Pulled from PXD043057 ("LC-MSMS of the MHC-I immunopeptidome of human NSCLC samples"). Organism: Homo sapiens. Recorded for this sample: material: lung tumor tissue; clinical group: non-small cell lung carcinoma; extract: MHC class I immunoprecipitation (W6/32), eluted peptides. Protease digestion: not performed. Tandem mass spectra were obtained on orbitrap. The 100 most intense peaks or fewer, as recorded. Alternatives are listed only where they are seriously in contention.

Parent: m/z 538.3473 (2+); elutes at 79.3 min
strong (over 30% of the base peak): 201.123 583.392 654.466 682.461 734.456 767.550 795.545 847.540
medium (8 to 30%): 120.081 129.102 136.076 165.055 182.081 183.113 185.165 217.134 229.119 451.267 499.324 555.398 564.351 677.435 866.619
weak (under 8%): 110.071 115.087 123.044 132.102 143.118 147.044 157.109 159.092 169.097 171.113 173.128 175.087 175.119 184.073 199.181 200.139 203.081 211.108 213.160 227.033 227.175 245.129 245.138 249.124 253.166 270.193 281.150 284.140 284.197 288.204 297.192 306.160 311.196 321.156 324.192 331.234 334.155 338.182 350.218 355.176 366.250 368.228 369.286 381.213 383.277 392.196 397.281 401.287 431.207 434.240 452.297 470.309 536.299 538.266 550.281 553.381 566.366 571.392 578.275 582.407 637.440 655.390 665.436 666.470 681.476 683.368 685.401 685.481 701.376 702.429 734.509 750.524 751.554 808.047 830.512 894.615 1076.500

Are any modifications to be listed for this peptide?
No, none to report.

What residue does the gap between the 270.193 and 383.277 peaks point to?
Between the peaks lies a gap of 113.084, matching leucine or isoleucine (L/I), for which the residue mass is 113.084.

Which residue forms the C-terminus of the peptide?
The residue is tyrosine (Y).

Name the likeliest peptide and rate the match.
1) RLLSLVLVY | firm, 99%

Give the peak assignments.
682.461 → b6
767.550 → a7
795.545 → b7
654.466 → a6
583.392 → b5
866.619 → a8
136.076 → imm Y
182.081 → y1
555.398 → a5
894.615 → b8
281.150 → y2
470.309 → b4
253.166 → b2-17
665.436 → b6-17
566.366 → b5-17
270.193 → b2
452.297 → b4-18
383.277 → b3
366.250 → b3-17
Another precursor seems to contribute: FPFWPAKAL, charge 2, m/z 538.80; its peaks: y1 132.102, b2 245.129, y3 331.234, b3 392.196, y5 499.324, b4 578.275, y6 685.401